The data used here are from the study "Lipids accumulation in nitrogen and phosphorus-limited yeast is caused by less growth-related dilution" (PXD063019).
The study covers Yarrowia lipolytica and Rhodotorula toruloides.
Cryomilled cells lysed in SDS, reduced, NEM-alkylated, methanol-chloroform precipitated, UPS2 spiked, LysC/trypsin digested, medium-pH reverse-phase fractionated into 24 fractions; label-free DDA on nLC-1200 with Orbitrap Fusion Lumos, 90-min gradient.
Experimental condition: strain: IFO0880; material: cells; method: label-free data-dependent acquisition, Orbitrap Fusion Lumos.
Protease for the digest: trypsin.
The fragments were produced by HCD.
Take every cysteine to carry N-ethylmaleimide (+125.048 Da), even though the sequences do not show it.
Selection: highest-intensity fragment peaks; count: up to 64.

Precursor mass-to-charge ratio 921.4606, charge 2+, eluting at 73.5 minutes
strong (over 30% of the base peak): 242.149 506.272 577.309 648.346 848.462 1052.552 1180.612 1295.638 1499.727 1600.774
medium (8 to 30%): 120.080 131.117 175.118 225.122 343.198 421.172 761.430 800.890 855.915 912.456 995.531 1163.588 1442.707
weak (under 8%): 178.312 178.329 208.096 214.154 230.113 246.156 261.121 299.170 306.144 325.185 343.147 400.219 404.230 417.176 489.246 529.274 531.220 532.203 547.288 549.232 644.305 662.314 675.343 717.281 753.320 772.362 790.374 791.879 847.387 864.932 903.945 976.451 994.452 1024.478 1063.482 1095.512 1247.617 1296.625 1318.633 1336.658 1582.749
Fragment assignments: 175.118 [y1 +R], 246.156 [y2 +A], 506.272 [y4 +PY], 577.309 [y5 +A], 648.346 [y6 +A], 761.430 [y7 +L], 848.462 [y8 +S], 995.531 [y9 +F], 1052.552 [y10 +G], 1180.612 [y11 +Q], 1295.638 [y12 +D], 1442.707 [y13 +F], 1499.727 [y14 +G], 1600.774 [y15 +T], 800.890 [y15^2], 242.149 [b2 +LQ], 343.198 [b3 +T], 400.219 [b4 +G], 547.288 [b5 +F], 662.314 [b6 +D], 790.374 [b7 +Q], 847.387 [b8 +G], 1336.658 [b13], 489.246 [y4-NH3], 1163.588 [y11-NH3], 791.879 [y15-H2O^2], 855.915 [y16-H2O^2], 225.122 [b2-NH3], 325.185 [b3-H2O], 529.274 [b5-H2O], 644.305 [b6-H2O], 772.362 [b7-H2O], 976.451 [b9-H2O], 1063.482 [b10-H2O], 1318.633 [b13-H2O], 214.154 [a2], 912.456 [precursor-H2O^2], 230.113 [int QT], 261.121 [int PY], 306.144 [int TGF], 421.172 [int TGFD], 120.080 [F immonium]
Potential peptides:
* LQTGFDQGFSLAAPYAR | very high
PTMs: none | Calculated monoisotopic mass: 1840.9108 Da | Error: -2.3 ppm | Explained intensity: 89% | Bonds covered: 14 of 16 | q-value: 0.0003 | Neutral mass: 1840.907 Da